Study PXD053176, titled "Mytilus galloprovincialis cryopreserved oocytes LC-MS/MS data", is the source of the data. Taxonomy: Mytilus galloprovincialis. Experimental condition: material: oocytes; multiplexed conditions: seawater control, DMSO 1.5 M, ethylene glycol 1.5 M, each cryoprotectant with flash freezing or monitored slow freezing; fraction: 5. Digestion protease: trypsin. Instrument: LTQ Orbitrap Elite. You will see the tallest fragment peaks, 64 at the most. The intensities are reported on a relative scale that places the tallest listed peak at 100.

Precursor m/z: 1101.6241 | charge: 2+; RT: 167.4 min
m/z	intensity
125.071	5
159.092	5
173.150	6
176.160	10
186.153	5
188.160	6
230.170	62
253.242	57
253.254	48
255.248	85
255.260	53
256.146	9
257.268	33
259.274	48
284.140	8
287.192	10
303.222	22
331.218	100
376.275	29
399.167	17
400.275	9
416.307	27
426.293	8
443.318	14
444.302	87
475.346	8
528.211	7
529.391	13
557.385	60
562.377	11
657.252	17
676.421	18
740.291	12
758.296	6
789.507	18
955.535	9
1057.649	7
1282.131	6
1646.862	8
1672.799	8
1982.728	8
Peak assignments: 376.275 y1 +K[+229.1629], 475.346 y2 +V, 562.377 y3 +S, 676.421 y4 +N, 789.507 y5 +I, 331.218 b1 +[+229.1629]-T, 444.302 b2 +I, 557.385 b3 +L, 955.535 b6 +PWD, 426.293 b2-H2O, 303.222 a1, 416.307 a2, 529.391 a3, 256.146 int(PW-CO), 284.140 int(PW), 399.167 int(PWD), 528.211 int(PWDE), 657.252 int(PWDEE), 758.296 int(PWDEET), 159.092 immonium W, 230.170 whole tag
Rank 1: [+229.1629]-TILPWDEETVINSVK[+229.1629]
Reliability: high, 99%
Mass error: -0.6 ppm
Matched intensity: 55%
Bond coverage: 9 of 14
Precursor neutral mass: 2201.234 Da